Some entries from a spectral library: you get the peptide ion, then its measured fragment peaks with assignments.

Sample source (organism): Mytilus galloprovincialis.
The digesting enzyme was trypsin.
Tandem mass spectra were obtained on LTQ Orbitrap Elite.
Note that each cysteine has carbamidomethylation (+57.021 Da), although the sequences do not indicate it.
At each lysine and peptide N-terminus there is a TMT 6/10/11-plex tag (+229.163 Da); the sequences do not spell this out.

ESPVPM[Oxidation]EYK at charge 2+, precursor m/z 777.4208
    110.072/5
    169.134/7
    176.160/5
    188.160/8
    230.170/69 = whole tag
    251.248/94
    253.254/36
    255.249/18
    255.261/70
    259.263/20
    273.214/11
    310.139/8
    331.218/25 = a1
    359.213/42 = b1
    376.275/23 = y1
    418.250/16 = a2
    443.442/7
    446.245/44 = b2
    481.296/11
    513.288/12
    515.304/10 = a3
    525.286/7 = b3-18
    539.339/15 = y2
    543.297/10 = b3
    614.372/60 = a4
    642.366/47 = b4
    650.373/9 = y3-18
    668.383/12 = y3
    673.321/8
    691.341/8
    751.419/9 = y4-64
    762.430/8
    820.439/8
    823.460/11
    848.473/100 = y5-64
    912.470/9 = y5
    1027.947/8
    1044.595/11 = y7-64
    1131.622/11 = y8-64
    1250.275/9
    1332.702/18
    1335.705/14
Match probability: 98%

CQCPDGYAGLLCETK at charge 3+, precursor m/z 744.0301
    103.395/5
    107.636/5
    110.071/19
    115.812/4
    115.884/6
    118.632/5
    131.251/5
    132.902/5
    133.043/13 = Imm-C(cam)
    133.561/4
    134.217/5
    136.076/52 = Imm-Y
    136.083/4
    145.658/4
    145.738/5
    146.471/5
    173.129/5
    175.157/5
    180.199/5
    194.366/5
    207.762/7
    213.087/10
    230.170/26 = whole tag
    242.509/5
    248.180/5
    251.247/14
    255.262/100
    257.149/6
    270.109/16 = internal PDG
    281.484/5
    284.568/5
    292.130/6 = internal GYA
    299.722/6
    310.065/6
    321.499/6
    326.135/5
    330.725/7
    357.159/6
    376.276/29 = y1
    387.459/6
    390.201/7 = b1
    405.178/9
    447.312/8
    455.220/6
    468.749/7
    477.323/23 = y2
    490.263/6 = a2
    503.272/8
    518.262/16 = b2
    520.790/6
    537.706/9
    542.245/6
    545.268/6
    545.991/8
    559.023/6
    571.459/7
    593.325/7
    605.293/10
    606.367/18 = y3
    613.742/6
    629.734/13
    632.535/7
    650.296/15 = a3
    678.291/71 = b3
    707.119/7
    707.321/7
    715.339/7
    752.018/8
    766.398/31 = y4
    811.617/9
    818.547/7
    879.486/11 = y5
    890.369/37 = b5
    897.030/7
    910.754/9
    930.375/8 = b6-17
    946.496/8
    947.392/67 = b6
    956.545/8
    966.067/10
    988.381/9
    1036.142/9
    1037.842/9
    1082.461/20
    1111.459/16
    1152.986/11
    1225.525/12
    1236.954/16
    1239.520/12
    1313.774/11
    1335.467/9
    1335.646/9
    1341.198/12
    1346.698/10
    1383.295/10
    1399.419/10
    1459.669/10
    1483.385/9
    1596.375/11
    1601.351/16
Match probability: 99%

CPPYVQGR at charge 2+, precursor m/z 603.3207
    101.071/6 = Imm-Q
    102.432/5
    103.009/5
    105.166/4
    107.442/7
    108.325/5
    110.071/17
    112.087/10 = Imm-R-17
    116.070/9
    136.076/13 = Imm-Y
    156.795/5
    157.982/5
    159.091/8
    172.020/6
    175.119/27 = y1
    175.156/19
    187.822/7
    188.159/10
    191.991/5
    200.727/5
    204.330/6
    209.091/5
    209.294/5
    228.327/5
    230.170/86 = whole tag
    233.129/11
    243.730/5
    253.255/53
    255.249/22
    257.255/16
    259.274/66
    261.123/12
    271.359/6
    293.372/8
    315.177/17
    316.763/6
    330.042/6
    333.935/7
    341.767/6
    342.563/6
    358.177/43 = internal PPY
    360.195/16 = y3
    362.206/63 = a1
    388.209/8
    389.197/7
    389.219/5
    390.201/76 = b1
    391.832/6
    401.818/7
    429.224/7
    429.251/14
    430.035/6
    436.177/6
    443.052/8
    457.245/18 = internal PPYV
    459.269/10 = y4
    487.254/11 = b2
    509.909/8
    537.395/7
    563.470/8
    568.477/7
    574.963/7
    585.146/9
    596.023/7
    622.329/13 = y5
    659.350/8
    719.381/43 = y6
    747.368/30 = b4
    756.400/17
    799.411/66 = y7-17
    816.437/91 = y7
    880.068/9
    976.460/16
    976.938/9
    1031.482/12
    1048.504/14
    1049.505/100
    1076.418/10
    1219.253/11
Match probability: 98%